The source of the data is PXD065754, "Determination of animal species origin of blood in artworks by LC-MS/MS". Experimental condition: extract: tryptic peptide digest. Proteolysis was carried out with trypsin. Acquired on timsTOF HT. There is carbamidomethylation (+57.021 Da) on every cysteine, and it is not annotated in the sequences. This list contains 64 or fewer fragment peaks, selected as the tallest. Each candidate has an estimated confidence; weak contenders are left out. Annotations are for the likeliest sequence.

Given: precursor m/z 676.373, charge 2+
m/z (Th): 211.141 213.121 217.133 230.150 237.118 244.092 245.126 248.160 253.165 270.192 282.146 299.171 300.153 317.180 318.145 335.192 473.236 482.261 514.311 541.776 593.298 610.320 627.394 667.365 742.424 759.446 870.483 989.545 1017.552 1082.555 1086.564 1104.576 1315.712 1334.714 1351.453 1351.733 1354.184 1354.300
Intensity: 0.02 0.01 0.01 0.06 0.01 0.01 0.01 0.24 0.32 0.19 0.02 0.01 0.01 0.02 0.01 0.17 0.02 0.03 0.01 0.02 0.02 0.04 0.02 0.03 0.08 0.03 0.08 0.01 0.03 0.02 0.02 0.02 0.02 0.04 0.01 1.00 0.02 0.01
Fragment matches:
217.13 → PF-CO internal
230.15 → y2-H2O+
244.09 → DQ internal
245.13 → PF internal
248.16 → y2+
253.17 → b2-NH3+
270.19 → b2+
317.18 → y3-H2O+
335.19 → y3+
473.24 → PFLD internal
482.26 → y4+
514.31 → b4+
541.78 → y9++
593.30 → y5-NH3+
610.32 → y5+
627.39 → b5+
667.37 → precursor-H2O++
742.42 → b6+
870.48 → b7+
1017.55 → b8+
1082.56 → y9+
1086.56 → b9-H2O+
1104.58 → b9+
1351.73 → precursor+
Putative IDs:
  IRPFLDQFSTK, probability 0.99
Molecular formula: C63H98N16O17
Calculated mass: 1350.7296 Da
Bond coverage: 7 of 10
Measured neutral mass: 1350.731 Da